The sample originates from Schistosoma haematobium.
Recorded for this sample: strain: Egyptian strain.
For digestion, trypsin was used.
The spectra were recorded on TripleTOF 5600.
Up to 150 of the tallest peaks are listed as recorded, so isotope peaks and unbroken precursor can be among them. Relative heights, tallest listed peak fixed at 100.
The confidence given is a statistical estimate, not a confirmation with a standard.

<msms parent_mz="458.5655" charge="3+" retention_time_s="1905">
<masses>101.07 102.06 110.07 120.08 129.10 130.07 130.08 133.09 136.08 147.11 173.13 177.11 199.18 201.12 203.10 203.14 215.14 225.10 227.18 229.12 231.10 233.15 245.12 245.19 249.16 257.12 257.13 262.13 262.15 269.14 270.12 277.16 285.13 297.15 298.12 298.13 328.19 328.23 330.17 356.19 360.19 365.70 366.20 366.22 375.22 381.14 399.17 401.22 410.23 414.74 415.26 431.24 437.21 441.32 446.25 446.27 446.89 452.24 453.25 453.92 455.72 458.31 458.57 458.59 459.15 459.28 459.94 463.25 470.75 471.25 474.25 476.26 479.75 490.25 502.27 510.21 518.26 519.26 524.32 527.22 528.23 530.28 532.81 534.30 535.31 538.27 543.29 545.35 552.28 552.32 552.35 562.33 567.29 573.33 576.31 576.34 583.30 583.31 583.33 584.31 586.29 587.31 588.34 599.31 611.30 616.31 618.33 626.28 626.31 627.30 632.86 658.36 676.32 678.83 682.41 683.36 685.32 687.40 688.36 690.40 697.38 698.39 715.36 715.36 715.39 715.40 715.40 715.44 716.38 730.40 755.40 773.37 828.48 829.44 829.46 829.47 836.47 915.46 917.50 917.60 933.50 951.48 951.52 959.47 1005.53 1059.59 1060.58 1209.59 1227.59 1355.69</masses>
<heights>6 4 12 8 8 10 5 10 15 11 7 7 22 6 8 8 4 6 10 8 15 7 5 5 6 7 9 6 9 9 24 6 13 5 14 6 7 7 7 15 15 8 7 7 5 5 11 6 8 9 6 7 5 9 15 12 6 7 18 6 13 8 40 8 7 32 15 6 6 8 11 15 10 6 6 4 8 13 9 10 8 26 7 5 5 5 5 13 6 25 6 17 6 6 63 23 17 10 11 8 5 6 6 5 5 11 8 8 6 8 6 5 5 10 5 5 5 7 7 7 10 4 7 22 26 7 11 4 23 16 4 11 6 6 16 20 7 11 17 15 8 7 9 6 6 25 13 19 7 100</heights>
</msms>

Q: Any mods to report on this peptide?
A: None.

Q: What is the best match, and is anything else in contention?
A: QWTEVFHAIDK (very strong)

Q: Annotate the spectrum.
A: 101.07 (a1); 102.06 (immonium E); 110.07 (immonium H); 120.08 (immonium F); 147.11 (y1); 262.15 (y2); 298.12 (b2-NH3); 365.70 (y6++); 375.22 (y3); 399.17 (b3-NH3); 455.72 (b7-H2O++); 458.57 (precursor+++); 470.75 (y8-H2O++); 479.75 (y8++); 527.22 (b4-H2O); 530.28 (y9++); 583.31 (y5); 626.28 (b5-H2O); 730.40 (y6); 773.37 (b6-H2O); 829.46 (y7); 1209.59 (b10-H2O); 1227.59 (b10)

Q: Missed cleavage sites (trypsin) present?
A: No.

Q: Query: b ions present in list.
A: b10.

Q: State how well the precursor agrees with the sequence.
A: Error -2.1 ppm vs. calculated m/z 458.5665.

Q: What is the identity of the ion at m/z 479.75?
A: The peak at m/z 479.75 is the ion y8++, which here means the last 8 residues (EVFHAIDK), charge 2+.